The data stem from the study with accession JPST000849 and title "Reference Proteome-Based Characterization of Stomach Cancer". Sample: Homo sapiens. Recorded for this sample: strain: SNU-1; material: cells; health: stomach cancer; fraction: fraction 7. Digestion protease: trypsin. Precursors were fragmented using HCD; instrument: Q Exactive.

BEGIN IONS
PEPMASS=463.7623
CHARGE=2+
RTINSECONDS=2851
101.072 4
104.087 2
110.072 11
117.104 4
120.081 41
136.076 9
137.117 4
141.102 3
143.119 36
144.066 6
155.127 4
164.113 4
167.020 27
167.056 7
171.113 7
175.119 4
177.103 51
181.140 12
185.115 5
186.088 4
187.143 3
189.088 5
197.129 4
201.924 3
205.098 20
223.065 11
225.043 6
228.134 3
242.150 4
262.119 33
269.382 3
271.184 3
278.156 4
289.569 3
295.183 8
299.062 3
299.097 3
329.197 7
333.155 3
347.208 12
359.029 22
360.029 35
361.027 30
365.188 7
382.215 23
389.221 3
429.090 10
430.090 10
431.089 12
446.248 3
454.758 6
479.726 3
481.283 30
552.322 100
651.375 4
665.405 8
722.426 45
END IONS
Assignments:
120.081: immonium F
143.119: internal GI-28
164.113: y1-17
171.113: internal GI
177.103: a2
181.140: y1
205.098: b2
242.150: internal GIA
262.119: b3
278.156: y3-17
295.183: y3
365.188: y4-17
382.215: y4
389.221: internal FGIA
454.758: precursor-18^2
481.283: y5
552.322: y6
665.405: y7
722.426: y8
Putative peptide: GFGIAVSGGR[Label:13C(6)]
Confidence: very high, 99%
Modified residues: a heavy SILAC label on R10
Theoretical neutral mass: 925.5077 Da
Intensity explained: 60%
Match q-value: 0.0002
Protein match: Tight junction protein 2 (TJP2, Q9UDY2)
Location: 43-52
Organism: Homo sapiens
Neutral mass: 925.510 Da
Order not shown by the fragments: G1-F2